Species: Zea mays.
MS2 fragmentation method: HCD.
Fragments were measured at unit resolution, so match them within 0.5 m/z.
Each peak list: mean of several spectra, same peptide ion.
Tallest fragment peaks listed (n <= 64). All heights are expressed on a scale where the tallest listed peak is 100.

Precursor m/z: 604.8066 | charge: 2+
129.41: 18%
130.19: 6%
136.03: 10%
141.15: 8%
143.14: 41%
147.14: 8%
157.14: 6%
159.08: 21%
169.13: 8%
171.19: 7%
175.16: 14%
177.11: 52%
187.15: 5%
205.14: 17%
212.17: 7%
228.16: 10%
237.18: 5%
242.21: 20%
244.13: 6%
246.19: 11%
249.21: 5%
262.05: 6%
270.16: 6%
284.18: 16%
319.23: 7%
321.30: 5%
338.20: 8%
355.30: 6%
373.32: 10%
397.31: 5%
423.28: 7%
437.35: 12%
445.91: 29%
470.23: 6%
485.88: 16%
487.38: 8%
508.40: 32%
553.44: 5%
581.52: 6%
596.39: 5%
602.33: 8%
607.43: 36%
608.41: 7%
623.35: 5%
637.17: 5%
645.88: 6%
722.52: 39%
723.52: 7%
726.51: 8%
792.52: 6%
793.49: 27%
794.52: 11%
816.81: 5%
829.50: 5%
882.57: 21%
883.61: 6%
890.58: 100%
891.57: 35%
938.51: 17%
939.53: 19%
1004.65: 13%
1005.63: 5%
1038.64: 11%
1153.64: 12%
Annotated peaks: 136.03 -> Y immonium, 157.14 -> y1-H2O, 175.16 -> y1, 177.11 -> a2, 187.15 -> b2-H2O, 205.14 -> b2, 319.23 -> b3, 321.30 -> y2-NH3, 338.20 -> y2, 397.31 -> y7++, 437.35 -> y3, 445.91 -> y8++, 470.23 -> b5-NH3, 487.38 -> b5, 508.40 -> y4, 602.33 -> b6, 607.43 -> y5, 608.41 -> y5 13C, 722.52 -> y6, 723.52 -> y6 13C, 793.49 -> y7, 794.52 -> y7 13C, 890.58 -> y8, 891.57 -> y8 13C, 1004.65 -> y9, 1005.63 -> y9 13C
Proposed sequence: GFNPADVAVYR
Confidence: secure, 99%
Next best: nothing close
Modifications: none
Explained intensity: 56%
Order not shown by the fragments: G1-F2